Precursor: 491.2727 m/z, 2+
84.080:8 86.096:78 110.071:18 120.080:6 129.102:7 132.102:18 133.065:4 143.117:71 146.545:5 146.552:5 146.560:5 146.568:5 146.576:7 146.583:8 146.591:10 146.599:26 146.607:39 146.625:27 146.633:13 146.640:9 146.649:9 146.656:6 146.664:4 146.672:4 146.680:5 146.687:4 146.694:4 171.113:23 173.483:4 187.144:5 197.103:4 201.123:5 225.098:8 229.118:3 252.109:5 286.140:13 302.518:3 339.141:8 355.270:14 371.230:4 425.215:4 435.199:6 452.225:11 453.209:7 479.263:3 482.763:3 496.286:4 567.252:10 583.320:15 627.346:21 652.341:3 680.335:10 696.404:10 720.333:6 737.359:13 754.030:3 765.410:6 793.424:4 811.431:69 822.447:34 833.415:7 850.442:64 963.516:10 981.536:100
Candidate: GLDLSHNLL
Certainty: 99%
Precursor mass error: +1.8 ppm; Intensity explained: 65%; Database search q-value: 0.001; Observed mass: 980.531 Da
Interpreted peaks:
84.080 8 unassigned
86.096 78 imm. L/I
110.071 18 imm. H
120.080 6 unassigned
129.102 7 unassigned
132.102 18 y1
133.065 4 unassigned
143.117 71 a2
146.545 5 unassigned
146.552 5 unassigned
146.560 5 unassigned
146.568 5 unassigned
146.576 7 unassigned
146.583 8 unassigned
146.591 10 unassigned
146.599 26 unassigned
146.607 39 unassigned
146.625 27 unassigned
146.633 13 unassigned
146.640 9 unassigned
146.649 9 unassigned
146.656 6 unassigned
146.664 4 unassigned
146.672 4 unassigned
146.680 5 unassigned
146.687 4 unassigned
146.694 4 unassigned
171.113 23 b2
173.483 4 unassigned
187.144 5 unassigned
197.103 4 int. SH-CO
201.123 5 int. LS
225.098 8 int. SH
229.118 3 int. LD
252.109 5 int. HN
286.140 13 b3
302.518 3 unassigned
339.141 8 int. SHN
355.270 14 unassigned
371.230 4 unassigned
425.215 4 unassigned
435.199 6 unassigned
452.225 11 int. LSHN
453.209 7 int. DLSH
479.263 3 y4-NH3
482.763 3 prec-NH3++
496.286 4 y4
567.252 10 unassigned
583.320 15 y5
627.346 21 unassigned
652.341 3 unassigned
680.335 10 unassigned
696.404 10 y6
720.333 6 b7-NH3
737.359 13 b7
754.030 3 unassigned
765.410 6 unassigned
793.424 4 y7-H2O
811.431 69 y7
822.447 34 a8
833.415 7 b8-NH3
850.442 64 b8
963.516 10 unassigned
981.536 100 prec

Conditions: The sample material stems from Homo sapiens. Sample conditions: run type: fraction series; strain: SK-N-MC expressing HLA-A*02:01; material: cells; health: Ewing sarcoma; treatment: untreated; extract: HLA class I peptides (bb7.2 immunoprecipitation); fraction: 5. No digest: the peptides were measured without adding a protease. MS/MS acquired on Orbitrap Fusion.